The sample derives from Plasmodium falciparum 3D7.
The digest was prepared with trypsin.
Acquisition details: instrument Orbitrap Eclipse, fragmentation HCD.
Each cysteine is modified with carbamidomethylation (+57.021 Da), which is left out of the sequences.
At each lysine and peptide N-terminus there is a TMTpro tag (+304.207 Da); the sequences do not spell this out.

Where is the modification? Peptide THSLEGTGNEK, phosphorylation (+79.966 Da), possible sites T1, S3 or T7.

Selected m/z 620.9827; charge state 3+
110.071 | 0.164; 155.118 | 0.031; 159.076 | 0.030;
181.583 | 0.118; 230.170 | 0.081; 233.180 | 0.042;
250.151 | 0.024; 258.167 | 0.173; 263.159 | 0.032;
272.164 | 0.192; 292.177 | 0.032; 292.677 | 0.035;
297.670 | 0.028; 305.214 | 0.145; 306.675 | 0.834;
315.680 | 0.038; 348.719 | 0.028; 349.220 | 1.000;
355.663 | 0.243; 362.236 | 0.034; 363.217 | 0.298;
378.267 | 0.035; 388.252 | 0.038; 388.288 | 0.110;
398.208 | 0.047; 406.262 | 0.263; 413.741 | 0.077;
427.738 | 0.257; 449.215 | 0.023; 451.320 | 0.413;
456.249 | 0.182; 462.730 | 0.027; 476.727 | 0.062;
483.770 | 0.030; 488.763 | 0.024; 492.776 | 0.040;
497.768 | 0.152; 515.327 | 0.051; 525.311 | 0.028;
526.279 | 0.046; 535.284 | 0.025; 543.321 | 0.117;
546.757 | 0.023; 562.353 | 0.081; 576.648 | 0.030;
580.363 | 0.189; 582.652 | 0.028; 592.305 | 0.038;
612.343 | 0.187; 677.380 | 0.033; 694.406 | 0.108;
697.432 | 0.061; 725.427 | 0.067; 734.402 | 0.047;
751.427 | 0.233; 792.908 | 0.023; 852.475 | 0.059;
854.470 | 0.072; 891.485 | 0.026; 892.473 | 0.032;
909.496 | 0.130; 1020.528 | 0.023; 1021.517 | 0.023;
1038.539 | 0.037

The observation of b2++ at 272.164, b1 at 406.262 and b2 at 543.321 is consistent with S3 and inconsistent with T1. Putting the modification on S3 matches b3++ at 355.663, b5++ at 476.727 and y6 at 909.496; putting it on T7 does not. Site: S3. Peptide: THS(ph)LEGTGNEK.

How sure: firm, 98%
Fragment ions:
110.071  imm(H)
159.076  internal-GT
263.159  b2-H2O++
272.164  b2++
305.214  whole tag
306.675  b3-H3PO4++
355.663  b3++
363.217  b4-H3PO4++
378.267  a1
406.262  b1
427.738  b5-H3PO4++
451.320  y1
456.249  b6-H3PO4++
476.727  b5++
515.327  a2
525.311  b2-H2O
535.284  b8-H3PO4++
543.321  b2
546.757  b7-H2O++
562.353  y2-H2O
580.363  y2
592.305  b9-H3PO4++
612.343  b3-H3PO4
677.380  y3-NH3
694.406  y3
725.427  b4-H3PO4
734.402  y4-NH3
751.427  y4
852.475  y5
854.470  b5-H3PO4
891.485  y6-H2O
892.473  y6-NH3
909.496  y6
1020.528  y7-H2O
1021.517  y7-NH3
1038.539  y7